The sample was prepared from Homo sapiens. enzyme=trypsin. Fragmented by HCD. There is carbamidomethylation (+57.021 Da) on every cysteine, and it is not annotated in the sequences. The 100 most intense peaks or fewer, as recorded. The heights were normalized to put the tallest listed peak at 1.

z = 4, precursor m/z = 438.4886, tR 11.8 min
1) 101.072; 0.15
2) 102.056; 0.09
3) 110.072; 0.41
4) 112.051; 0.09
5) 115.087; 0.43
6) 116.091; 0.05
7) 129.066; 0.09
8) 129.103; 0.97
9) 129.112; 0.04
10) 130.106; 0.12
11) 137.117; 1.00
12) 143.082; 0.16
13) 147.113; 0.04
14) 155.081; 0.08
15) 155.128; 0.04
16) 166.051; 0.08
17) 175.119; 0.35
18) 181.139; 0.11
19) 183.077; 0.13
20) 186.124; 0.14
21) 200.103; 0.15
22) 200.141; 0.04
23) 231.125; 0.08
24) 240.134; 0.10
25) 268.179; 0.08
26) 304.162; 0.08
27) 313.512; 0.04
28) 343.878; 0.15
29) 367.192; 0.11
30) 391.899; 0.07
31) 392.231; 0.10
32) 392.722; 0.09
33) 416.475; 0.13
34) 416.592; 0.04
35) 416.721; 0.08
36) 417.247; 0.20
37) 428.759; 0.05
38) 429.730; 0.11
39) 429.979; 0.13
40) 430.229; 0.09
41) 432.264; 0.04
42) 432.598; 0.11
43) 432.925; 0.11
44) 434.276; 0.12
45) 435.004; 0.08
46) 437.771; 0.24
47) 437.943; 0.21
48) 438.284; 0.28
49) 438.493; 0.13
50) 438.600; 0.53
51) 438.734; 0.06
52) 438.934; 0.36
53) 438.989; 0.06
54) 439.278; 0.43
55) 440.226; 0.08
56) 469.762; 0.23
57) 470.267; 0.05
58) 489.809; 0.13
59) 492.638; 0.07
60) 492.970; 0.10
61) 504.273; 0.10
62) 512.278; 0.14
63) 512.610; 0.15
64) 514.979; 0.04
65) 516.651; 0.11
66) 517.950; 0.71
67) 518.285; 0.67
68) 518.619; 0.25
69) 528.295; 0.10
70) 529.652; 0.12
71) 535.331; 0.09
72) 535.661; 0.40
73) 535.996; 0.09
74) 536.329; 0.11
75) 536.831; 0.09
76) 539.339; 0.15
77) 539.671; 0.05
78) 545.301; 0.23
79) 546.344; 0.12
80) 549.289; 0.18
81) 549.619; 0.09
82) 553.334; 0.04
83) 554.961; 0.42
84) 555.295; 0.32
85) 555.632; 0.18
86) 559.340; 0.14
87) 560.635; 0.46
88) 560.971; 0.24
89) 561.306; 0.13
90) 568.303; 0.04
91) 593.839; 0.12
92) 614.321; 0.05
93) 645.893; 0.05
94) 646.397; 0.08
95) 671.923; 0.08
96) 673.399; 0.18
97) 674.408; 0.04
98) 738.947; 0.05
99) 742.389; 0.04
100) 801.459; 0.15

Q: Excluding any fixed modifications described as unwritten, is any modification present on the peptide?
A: Negative.

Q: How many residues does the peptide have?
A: It contains 14 residues.

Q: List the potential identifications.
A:
1) AQAREEKHQKQLER, 99%

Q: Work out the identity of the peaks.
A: 175.119 y1 | 304.162 y2 | 417.247 y3 | 545.301 y4 | 673.399 y5 | 801.459 y6 | 469.762 y7++ | 313.512 y7+++ | 517.950 y12+++ | 560.635 y13+++ | 200.103 b2 | 392.231 y6-H2O++ | 392.722 y6-NH3++ | 183.077 b2-NH3 | 101.072 immonium Q | 102.056 immonium E | 110.072 immonium H | 129.112 immonium R | 470.267 y7++ isotope | 518.285 y12+++ isotope | 518.619 y12+++ 2nd isotope | 560.971 y13+++ isotope | 561.306 y13+++ 2nd isotope | 674.408 y5 isotope

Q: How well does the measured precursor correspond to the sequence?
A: Computed m/z 438.4881, giving +1.1 ppm error.